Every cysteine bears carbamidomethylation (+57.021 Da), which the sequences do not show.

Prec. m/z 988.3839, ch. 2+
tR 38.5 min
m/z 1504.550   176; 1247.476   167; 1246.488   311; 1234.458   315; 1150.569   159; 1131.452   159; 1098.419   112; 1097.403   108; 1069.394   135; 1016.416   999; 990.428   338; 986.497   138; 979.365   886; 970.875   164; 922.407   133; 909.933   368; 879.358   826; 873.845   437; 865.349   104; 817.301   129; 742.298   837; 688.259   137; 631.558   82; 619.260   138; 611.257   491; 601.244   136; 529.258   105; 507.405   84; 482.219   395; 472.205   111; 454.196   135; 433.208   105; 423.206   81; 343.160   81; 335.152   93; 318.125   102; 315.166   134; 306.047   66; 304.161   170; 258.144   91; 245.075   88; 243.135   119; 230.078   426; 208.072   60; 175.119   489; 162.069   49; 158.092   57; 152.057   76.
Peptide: GGDLEEEDDHHMEFCR (0.99)
PTMs: only the fixed ones | Elemental formula: C79H114N24O32S2 | Bond coverage: 13 of 15 | Measured neutral mass: 1974.753 Da
Peak assignments: 1016.416 y7 | 979.365 prec-H2O²⁺ | 742.298 y5 | 879.358 y6 | 611.257 y4 | 175.119 y1 | 873.845 y13²⁺ | 230.078 b3 | 482.219 y3 | 1234.458 b11 | 1246.488 y9 | 1504.550 y11 | 1131.452 y8 | 688.259 y10²⁺ | 601.244 b6 | 454.196 b5-H2O | 315.166 a4 | 817.301 y12²⁺ | 243.135 LE internal | 472.205 b5 | 1097.403 b10 | 318.125 y2-NH3 | 335.152 y2 | 245.075 ED internal | 343.160 b4 | 158.092 y1-NH3

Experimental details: Organism of origin: Homo sapiens. The sample: material: peripheral blood mononuclear cell nuclear extract; treatment: none (nuclear proteome); extract: nuclear extract, FASP digest; method: label-free, SAX fractionation; fraction: SAX pH 3. These are HCD spectra.